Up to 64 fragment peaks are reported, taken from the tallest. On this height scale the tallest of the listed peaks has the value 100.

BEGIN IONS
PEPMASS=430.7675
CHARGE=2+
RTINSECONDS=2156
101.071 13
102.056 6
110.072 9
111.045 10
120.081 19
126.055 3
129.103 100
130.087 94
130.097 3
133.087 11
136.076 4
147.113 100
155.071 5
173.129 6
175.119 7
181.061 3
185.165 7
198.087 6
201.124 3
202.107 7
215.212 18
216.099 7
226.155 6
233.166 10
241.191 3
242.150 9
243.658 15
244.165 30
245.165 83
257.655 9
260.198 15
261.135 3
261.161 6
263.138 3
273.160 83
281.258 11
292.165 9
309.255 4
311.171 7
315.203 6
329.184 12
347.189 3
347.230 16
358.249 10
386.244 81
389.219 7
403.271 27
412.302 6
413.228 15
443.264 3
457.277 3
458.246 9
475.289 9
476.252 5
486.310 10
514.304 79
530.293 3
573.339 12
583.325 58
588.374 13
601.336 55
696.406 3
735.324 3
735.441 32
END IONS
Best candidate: KQ(deam)KQSLK
Confidence: 85%
Alternative assignments: nothing close
Formula: C37H69N11O12; Calculated monoisotopic mass: 859.5127 Da; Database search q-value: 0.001; Protein's organism: Homo sapiens; Residues whose order the peaks leave open: K1-K3
Assigned peaks: {"101.071": "imm Q", "129.103": "y1-H2O", "130.087": "y1-NH3", "147.113": "y1", "173.129": "int(SL-CO)", "198.087": "int(QS-H2O)", "201.124": "int(SL)", "216.099": "int(QS)", "257.655": "b4^2+", "260.198": "y2", "292.165": "b5-H2O^2+", "311.171": "int(QSL-H2O)", "329.184": "int(QSL)", "347.230": "y3", "358.249": "a3", "386.244": "b3", "457.277": "y4-H2O", "475.289": "y4", "486.310": "a4", "514.304": "b4", "573.339": "a5", "583.325": "b5-H2O", "601.336": "b5", "696.406": "b6-H2O"}

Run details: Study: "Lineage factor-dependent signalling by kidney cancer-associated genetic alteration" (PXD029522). The sample originates from Homo sapiens. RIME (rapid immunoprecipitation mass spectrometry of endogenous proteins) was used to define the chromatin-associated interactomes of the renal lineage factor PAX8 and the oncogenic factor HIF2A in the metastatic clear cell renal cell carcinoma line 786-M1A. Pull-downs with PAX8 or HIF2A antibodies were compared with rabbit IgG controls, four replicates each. Recorded for this sample: material: cells; health: clear cell renal cell carcinoma; treatment: rabbit IgG control pull-down. The digestion used trypsin. Spectra were acquired by HCD fragmentation; the instrument was Q Exactive.